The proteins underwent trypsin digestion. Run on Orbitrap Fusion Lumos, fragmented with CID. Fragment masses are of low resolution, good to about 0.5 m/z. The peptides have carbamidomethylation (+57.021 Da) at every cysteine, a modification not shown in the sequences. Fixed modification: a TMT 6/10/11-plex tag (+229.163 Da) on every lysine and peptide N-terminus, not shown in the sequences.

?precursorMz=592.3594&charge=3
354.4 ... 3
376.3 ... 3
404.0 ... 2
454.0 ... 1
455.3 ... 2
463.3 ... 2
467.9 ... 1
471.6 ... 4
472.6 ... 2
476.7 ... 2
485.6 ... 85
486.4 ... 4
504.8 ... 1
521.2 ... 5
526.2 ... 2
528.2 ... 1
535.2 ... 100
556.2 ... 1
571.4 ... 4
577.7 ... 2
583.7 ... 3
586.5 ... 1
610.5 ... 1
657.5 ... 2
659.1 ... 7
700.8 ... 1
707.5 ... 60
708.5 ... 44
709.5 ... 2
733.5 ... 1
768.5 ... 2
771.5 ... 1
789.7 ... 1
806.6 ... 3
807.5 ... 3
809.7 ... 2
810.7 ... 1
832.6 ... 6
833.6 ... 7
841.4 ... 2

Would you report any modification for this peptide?
None to report.

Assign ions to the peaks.
354.4 (y4(2+)), 376.3 (y1), 463.3 (y2), 485.6 (b7(2+)), 535.2 (b8(2+)), 707.5 (y4), 806.6 (y5), 832.6 (b6)

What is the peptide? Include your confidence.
{"AVYIGVHVPFSK": "99%"}

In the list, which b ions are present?
b6, b7 and b8.

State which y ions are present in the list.
y1, y2, y4 and y5.

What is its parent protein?
Sodium bicarbonate cotransporter 3 (SLC4A7, Q9Y6M7), residues 42 to 53.

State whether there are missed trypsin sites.
None were missed.